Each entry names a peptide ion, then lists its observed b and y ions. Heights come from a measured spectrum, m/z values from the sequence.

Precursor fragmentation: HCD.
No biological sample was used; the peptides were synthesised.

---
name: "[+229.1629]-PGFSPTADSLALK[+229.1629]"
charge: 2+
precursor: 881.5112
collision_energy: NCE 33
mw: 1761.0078
masses: [327.223,376.276,384.244,489.360,531.313,560.397,572.842,618.345,673.481,760.513,816.445,875.540,887.482,946.577,1002.509,1047.625,1089.541,1144.677,1202.625,1231.710,1273.663,1378.778,1386.747,1435.799]
heights: [2.0,100.0,30.0,46.0,65.0,35.0,2.0,75.0,7.0,64.0,7.0,10.0,8.0,6.0,42.0,3.0,7.0,34.0,9.0,19.0,14.0,3.0,11.0,4.0]
annotation: ["b1","y1","b2","y2","b3","y3","y9²⁺","b4","y4","y5","b6","y6","b7","y7","b8","y8","b9","y9","b10","y10","b11","y11","b12","y12"]

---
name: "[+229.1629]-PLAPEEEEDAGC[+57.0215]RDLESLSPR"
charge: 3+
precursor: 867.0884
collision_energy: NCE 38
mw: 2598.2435
masses: [175.119,272.172,327.223,359.204,440.307,472.288,511.344,536.791,559.320,645.317,680.836,688.362,737.440,738.349,801.446,802.870,842.396,866.482,899.909,916.473,931.913,956.451,995.525,1020.973,1044.961,1064.489,1080.479,1121.031,1124.567,1137.021,1164.547,1213.073,1239.594,1360.664]
heights: [13.0,15.9,4.3,10.1,42.0,4.3,63.8,1.4,27.5,4.3,100.0,5.8,11.6,10.1,21.7,7.2,1.4,18.8,7.2,10.1,5.8,1.4,5.8,7.2,23.2,5.8,8.7,1.4,4.3,2.9,2.9,4.3,14.5,2.9]
annotation: ["y1","y2","b1","y3","b2","y4","b3","y9²⁺","y5","y11²⁺","y12²⁺","y6","b5","y13²⁺","y7","y14²⁺","b13²⁺","b6","b14²⁺","y8","y16²⁺","b15²⁺","b7","b16²⁺","y18²⁺","b17²⁺","y19²⁺","b18²⁺","b8","y20²⁺","b19²⁺","b20²⁺","b9","y12"]

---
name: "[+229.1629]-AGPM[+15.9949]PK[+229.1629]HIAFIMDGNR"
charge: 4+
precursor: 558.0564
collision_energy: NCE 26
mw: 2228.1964
masses: [346.183,398.567,436.262,459.941,508.964,546.658,592.251,597.347,628.681,705.335,852.403,923.440]
heights: [50.0,75.0,100.0,100.0,75.0,50.0,50.0,25.0,50.0,25.0,50.0,75.0]
annotation: ["y3","b7³⁺","b8³⁺","b9³⁺","b10³⁺","b11³⁺","y5","b7²⁺","b13³⁺","y6","y7","y8"]

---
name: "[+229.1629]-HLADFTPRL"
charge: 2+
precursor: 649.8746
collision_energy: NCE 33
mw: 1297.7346
masses: [132.102,333.692,367.229,385.256,407.226,480.313,486.303,551.350,584.327,633.372,666.377,748.399,813.446,819.436,914.493,932.520]
heights: [2.0,5.0,45.0,13.0,3.0,18.0,3.0,11.0,30.0,89.0,100.0,7.0,13.0,25.0,22.0,32.0]
annotation: ["y1","b4²⁺","b1","y3","b5²⁺","b2","y4","b3","b8²⁺","y5","b4","y6","b5","y7","b6","y8"]

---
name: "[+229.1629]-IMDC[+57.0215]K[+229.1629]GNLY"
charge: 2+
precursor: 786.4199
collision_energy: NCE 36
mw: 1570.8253
masses: [182.081,295.165,343.254,474.295,553.809,582.320,589.322,639.341,695.883,749.352,823.488,983.518,1098.545,1229.586,1277.675]
heights: [2.0,2.0,58.0,21.0,11.0,15.0,99.0,100.0,26.0,13.0,12.0,49.0,16.0,30.0,1.0]
annotation: ["y1","y2","b1","b2","b5²⁺","b6²⁺","b3","b7²⁺","b8²⁺","b4","y5","y6","y7","y8","b7"]

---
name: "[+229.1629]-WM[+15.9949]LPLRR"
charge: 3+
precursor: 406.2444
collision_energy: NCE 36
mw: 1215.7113
masses: [166.114,175.119,222.656,271.182,327.724,331.220,401.242,416.250,444.304,541.357,563.285,654.441,676.369]
heights: [2.3,100.0,2.3,46.5,9.3,5.8,17.4,62.8,8.1,44.2,31.4,5.8,4.7]
annotation: ["y2²⁺","y1","y3²⁺","y4²⁺","y5²⁺","y2","y6²⁺","b1","y3","y4","b2","y5","b3"]

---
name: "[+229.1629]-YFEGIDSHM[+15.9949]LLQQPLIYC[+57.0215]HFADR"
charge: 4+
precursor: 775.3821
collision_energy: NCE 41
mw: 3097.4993
masses: [175.119,181.095,290.146,323.159,361.183,393.234,403.174,484.706,508.251,540.302,589.788,645.310,646.316,663.305,669.345,719.847,726.366,776.389,805.341,839.450,840.419,904.448,954.477,968.404,1041.509,1081.488,1178.568,1194.572,1291.625]
heights: [51.0,7.0,4.0,12.0,15.0,20.0,6.0,5.0,27.0,14.0,60.0,29.0,11.0,100.0,19.0,56.0,34.0,24.0,31.0,11.0,17.0,7.0,44.0,53.0,32.0,25.0,6.0,6.0,16.0]
annotation: ["y1","y3²⁺","y2","y5²⁺","y3","b1","y6²⁺","y7²⁺","y4","b2","b8²⁺","y5","y10²⁺","b9²⁺","b3","b10²⁺","b4","b11²⁺","y6","b5","b12²⁺","b13²⁺","b6","y7","b7","y8","b8","y9","y10"]

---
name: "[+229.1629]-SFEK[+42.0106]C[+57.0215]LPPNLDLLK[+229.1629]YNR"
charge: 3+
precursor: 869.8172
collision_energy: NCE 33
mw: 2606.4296
masses: [175.119,289.162,317.202,382.213,452.225,461.787,462.228,464.271,518.329,575.843,593.313,632.385,729.387,737.933,763.419,786.459,809.483,843.001,922.567,923.016,923.449,1008.069,1035.651,1036.533,1078.613,1150.678,1217.166,1474.858,1571.911]
heights: [11.0,4.0,13.0,21.0,7.0,4.0,8.0,9.0,72.0,4.0,17.0,3.0,4.0,14.0,25.0,100.0,6.0,8.0,3.0,3.0,44.0,7.0,8.0,47.0,5.0,7.0,7.0,12.0,17.0]
annotation: ["y1","y2","b1","b4²⁺","y3","y5²⁺","b5²⁺","b2","y6²⁺","y7²⁺","b3","y8²⁺","b10²⁺","y10²⁺","b4","y11²⁺","y4","y12²⁺","y5","y13²⁺","b5","y14²⁺","y6","b6","b14²⁺","y7","b16²⁺","y10","y11"]

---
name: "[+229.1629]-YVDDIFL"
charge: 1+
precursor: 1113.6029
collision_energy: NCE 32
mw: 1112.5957
masses: [279.170,393.234,492.302,607.329,722.356,835.440,982.508]
heights: [1.0,29.0,14.0,29.0,100.0,28.0,13.0]
annotation: ["y2","b1","b2","b3","b4","b5","b6"]

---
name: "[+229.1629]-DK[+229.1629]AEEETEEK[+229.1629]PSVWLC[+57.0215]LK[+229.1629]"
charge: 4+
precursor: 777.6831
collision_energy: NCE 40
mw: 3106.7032
masses: [345.197,351.731,376.276,387.250,451.771,489.360,516.292,580.814,616.357,626.342,631.337,649.390,658.693,687.703,695.859,702.455,720.726,760.380,762.474,782.753,794.986,820.447,859.507,902.535,924.029,939.009,948.554,974.553,987.535,1031.051,1031.577,1039.074,1047.622,1080.586,1134.654,1160.620,1173.625,1231.707,1261.668,1390.710,1519.753]
heights: [39.0,10.0,100.0,8.0,27.0,52.0,25.0,27.0,9.0,35.0,17.0,95.0,3.0,39.0,31.0,7.0,21.0,27.0,63.0,12.0,8.0,5.0,5.0,12.0,3.0,24.0,44.0,7.0,7.0,14.0,20.0,3.0,9.0,14.0,7.0,11.0,3.0,30.0,5.0,10.0,10.0]
annotation: ["b1","b2²⁺","y1","b3²⁺","b4²⁺","y2","b5²⁺","b6²⁺","y8²⁺","b10³⁺","b7²⁺","y3","b11³⁺","b12³⁺","b8²⁺","b2","b13³⁺","b9²⁺","y4","b14³⁺","y9²⁺","b15³⁺","y10²⁺","b4","y11²⁺","b10²⁺","y5","y12²⁺","b11²⁺","b12²⁺","b5","y13²⁺","y6","b13²⁺","y7","b6","b14²⁺","y8","b7","b8","b9"]

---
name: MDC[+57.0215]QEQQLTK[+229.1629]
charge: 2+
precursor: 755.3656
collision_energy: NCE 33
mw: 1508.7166
masses: [247.075,376.276,407.105,477.323,535.164,590.407,664.207,718.466,792.265,846.525,920.324,975.567,1103.626]
heights: [10.0,62.0,23.0,100.0,12.0,78.0,16.0,58.0,3.0,31.0,4.0,24.0,6.0]
annotation: ["b2","y1","b3","y2","b4","y3","b5","y4","b6","y5","b7","y6","y7"]

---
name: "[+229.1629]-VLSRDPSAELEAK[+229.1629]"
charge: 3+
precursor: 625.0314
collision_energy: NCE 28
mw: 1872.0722
masses: [329.239,343.232,345.223,376.276,400.745,447.313,492.787,528.306,537.306,576.355,592.827,649.369,689.440,713.891,716.386,749.409,772.928,800.483,818.482,889.519,1073.604]
heights: [9.0,5.0,2.0,11.0,100.0,27.0,1.0,9.0,3.0,21.0,34.0,12.0,17.0,20.0,3.0,4.0,10.0,3.0,6.0,3.0,16.0]
annotation: ["b1","b4²⁺","y4²⁺","y1","b5²⁺","y2","b7²⁺","b8²⁺","y8²⁺","y3","b9²⁺","b10²⁺","y4","b11²⁺","y11²⁺","b12²⁺","y12²⁺","b5","y5","y6","y8"]